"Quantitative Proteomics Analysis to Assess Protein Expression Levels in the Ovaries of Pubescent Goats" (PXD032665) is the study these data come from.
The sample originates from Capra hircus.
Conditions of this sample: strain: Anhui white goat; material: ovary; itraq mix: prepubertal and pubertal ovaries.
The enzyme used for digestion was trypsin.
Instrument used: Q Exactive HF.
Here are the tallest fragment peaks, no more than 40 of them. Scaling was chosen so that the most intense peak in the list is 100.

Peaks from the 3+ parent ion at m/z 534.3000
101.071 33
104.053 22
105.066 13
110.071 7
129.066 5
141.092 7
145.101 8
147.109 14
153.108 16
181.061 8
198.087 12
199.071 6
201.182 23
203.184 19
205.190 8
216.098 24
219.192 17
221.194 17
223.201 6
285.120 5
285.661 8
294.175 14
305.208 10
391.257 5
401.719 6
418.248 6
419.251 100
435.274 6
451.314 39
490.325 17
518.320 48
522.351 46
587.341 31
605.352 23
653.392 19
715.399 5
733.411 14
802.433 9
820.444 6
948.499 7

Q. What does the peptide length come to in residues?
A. 9 residues long.

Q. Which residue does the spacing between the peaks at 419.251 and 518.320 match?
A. The separation is 99.069, consistent with valine (V) at residue mass 99.068.

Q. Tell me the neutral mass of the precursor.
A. Multiplying (m/z − 1.00728) by 3 gives a neutral mass of 1599.878 Da.

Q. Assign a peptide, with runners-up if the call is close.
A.
- [iTRAQ8plex]-NVSQSQMAK[iTRAQ8plex] (prob. 99%)

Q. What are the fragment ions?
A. 101.07 imm Q, 104.05 imm M, 198.09 int(SQ-H2O), 216.10 int(SQ), 391.26 a1, 419.25 b1, 451.31 y1, 490.33 a2, 518.32 b2, 522.35 y2, 587.34 b3-H2O, 605.35 b3, 653.39 y3, 715.40 b4-H2O, 733.41 b4, 802.43 b5-H2O, 820.44 b5, 948.50 b6

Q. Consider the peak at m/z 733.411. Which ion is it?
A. The m/z 733.411 peak is b4, meaning the first 4 residues (NVSQ), charge 1+.

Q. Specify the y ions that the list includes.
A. y1, y2 and y3.

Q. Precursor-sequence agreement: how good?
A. A theoretical m/z of 534.3027 puts the error at -5.1 ppm.